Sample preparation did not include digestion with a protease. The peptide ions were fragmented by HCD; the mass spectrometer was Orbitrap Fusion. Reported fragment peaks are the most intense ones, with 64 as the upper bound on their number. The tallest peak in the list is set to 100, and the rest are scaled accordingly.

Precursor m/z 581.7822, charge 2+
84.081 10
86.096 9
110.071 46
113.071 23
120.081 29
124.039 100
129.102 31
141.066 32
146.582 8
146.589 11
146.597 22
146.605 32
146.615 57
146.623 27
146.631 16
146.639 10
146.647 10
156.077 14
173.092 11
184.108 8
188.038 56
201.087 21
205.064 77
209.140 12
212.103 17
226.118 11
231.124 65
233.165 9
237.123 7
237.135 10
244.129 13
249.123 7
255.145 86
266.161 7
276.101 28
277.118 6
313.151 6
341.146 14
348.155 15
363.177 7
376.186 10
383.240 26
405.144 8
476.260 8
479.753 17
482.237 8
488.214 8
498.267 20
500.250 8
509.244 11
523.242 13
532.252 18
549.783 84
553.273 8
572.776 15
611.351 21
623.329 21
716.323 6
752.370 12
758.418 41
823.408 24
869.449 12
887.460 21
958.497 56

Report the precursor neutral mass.
Computed: 1161.550 Da. Method: (m/z − 1.00728) × 2.

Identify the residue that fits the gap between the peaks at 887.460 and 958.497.
Gap: 71.037 | Match: alanine (A) | Residue mass: 71.037

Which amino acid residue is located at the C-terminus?
Valine, i.e. V.

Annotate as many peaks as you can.
y2 +HV 255.145
y3 +K 383.240
y4 +D 498.267
y5 +L 611.351
y6 +F 758.418
y7 +E 887.460
y8 +A 958.497
y8++ 479.753
y9++ +M[Oxidation] 553.273
b2 +GM[Oxidation] 205.064
b3 +A 276.101
b4 +E 405.144
b9++ 523.242
y2-H2O 237.135
y7-H2O 869.449
b2-CH4SO 141.066
b3-CH4SO 212.103
b4-CH4SO 341.146
b5-CH4SO 488.214
b7-CH4SO 716.323
precursor-CH4SO++ 549.783
precursor-H2O++ 572.776
internal AEF 348.155
internal FLD 376.186
imm. K-NH3 84.081
imm. L/I 86.096
imm. H 110.071
imm. F 120.081

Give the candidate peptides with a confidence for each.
{"GM[Oxidation]AEFLDKHV": 0.99}

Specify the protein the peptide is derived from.
Squalene synthase (FDFT1, P37268), residues 153 to 162.

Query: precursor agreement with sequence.
Computed m/z 581.7817, giving +0.9 ppm error.

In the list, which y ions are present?
y2, y3, y4, y5, y6, y7, y8 and y9.

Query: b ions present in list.
b2, b3, b4 and b9.